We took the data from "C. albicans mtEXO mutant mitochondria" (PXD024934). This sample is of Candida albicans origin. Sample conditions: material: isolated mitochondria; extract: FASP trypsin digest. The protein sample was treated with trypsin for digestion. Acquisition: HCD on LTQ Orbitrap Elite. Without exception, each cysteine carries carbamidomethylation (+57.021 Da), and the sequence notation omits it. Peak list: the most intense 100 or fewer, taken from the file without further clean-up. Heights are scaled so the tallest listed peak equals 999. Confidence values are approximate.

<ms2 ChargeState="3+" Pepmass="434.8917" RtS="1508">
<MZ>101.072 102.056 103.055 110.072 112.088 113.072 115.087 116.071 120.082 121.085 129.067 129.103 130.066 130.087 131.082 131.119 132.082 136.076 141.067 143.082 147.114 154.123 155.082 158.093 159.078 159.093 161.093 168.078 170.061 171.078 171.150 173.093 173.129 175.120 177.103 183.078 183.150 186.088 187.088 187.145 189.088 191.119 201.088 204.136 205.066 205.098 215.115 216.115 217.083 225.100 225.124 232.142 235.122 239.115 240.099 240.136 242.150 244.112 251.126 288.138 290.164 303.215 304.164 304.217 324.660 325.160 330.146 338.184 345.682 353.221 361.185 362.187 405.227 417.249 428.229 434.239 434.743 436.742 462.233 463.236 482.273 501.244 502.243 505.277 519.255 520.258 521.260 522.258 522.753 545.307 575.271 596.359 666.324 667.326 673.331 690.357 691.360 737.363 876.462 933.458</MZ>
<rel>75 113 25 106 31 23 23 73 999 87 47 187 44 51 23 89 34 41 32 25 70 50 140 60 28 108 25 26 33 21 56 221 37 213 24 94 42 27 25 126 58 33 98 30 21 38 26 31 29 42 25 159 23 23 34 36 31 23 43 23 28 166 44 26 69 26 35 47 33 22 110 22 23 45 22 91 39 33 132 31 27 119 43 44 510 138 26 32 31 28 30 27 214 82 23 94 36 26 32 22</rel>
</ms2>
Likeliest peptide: LQQGWGQSDKR, 90%
PTMs: none; Monoisotopic mass: 1301.6476 Da; Precursor mass error: +4.3 ppm; Intensity explained: 15%; Bond coverage: 6 of 10; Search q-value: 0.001; Species: Candida albicans; Stretches of unproven order: L1-Q2, G4-W5, G6-Q7, S8-D9
What each peak is: 101.072 (immonium Q), 112.088 (immonium R-NH3), 158.093 (y1-NH3), 159.093 (immonium W), 175.120 (y1), 225.124 (b2-NH3), 242.150 (b2), 303.215 (y2), 304.217 (y2 13C), 345.682 (y6++), 505.277 (y4), 522.258 (y9-H2O++), 522.753 (y9-NH3++), 673.331 (y6-NH3), 690.357 (y6), 691.360 (y6 13C), 933.458 (y8)
Probably mixed in: EAFGTEGR, charge 2, m/z 433.71; its peaks: 201.088 (b2), 232.142 (y2), 361.185 (y3), 462.233 (y4), 519.255 (y5), 666.324 (y6), 737.363 (y7)